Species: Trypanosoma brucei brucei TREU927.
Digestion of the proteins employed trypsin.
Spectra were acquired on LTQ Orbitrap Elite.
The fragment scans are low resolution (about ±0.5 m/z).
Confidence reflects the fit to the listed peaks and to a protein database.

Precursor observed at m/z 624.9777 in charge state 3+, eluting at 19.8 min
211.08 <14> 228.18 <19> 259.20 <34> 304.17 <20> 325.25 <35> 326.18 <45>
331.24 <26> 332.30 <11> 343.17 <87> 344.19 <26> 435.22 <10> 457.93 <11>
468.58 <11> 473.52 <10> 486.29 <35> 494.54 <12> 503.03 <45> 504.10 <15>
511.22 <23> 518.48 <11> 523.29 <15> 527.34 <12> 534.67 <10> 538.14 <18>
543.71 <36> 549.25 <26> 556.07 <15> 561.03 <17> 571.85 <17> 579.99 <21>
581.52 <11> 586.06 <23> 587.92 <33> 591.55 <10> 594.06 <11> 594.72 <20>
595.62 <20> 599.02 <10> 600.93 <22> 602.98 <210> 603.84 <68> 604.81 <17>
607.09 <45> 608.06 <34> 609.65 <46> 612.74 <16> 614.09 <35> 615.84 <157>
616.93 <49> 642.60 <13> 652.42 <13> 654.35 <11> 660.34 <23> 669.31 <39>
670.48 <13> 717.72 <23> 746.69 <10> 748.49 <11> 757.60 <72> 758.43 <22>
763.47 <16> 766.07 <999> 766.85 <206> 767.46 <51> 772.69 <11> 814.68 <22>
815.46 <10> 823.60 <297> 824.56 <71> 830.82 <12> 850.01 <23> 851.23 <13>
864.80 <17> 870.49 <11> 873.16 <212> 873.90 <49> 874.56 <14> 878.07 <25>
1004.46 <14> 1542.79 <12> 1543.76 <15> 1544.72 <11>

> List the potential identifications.
KVDPNDLSPQFDADRR
Certainty: near certain

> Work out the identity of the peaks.
y4^2 = 259.20 | b3-H2O = 325.25 | b3-NH3 = 326.18 | y2 = 331.24 | b3 = 343.17 | y8^2 = 503.03 | y13^3 = 511.22 | y10^2 = 602.98 | y11^2 = 660.34 | b6 = 669.31 | b6 isotope = 670.48 | y12^2 = 717.72 | y13^2 = 766.07 | y14^2 = 823.60 | b15^2 = 850.01 | y15^2 = 873.16

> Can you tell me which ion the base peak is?
The signal at m/z 766.07 corresponds to y13^2, namely the last 13 residues (PNDLSPQFDADRR), charge 2+.

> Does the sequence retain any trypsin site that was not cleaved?
Yes, 2: after K1 and R15.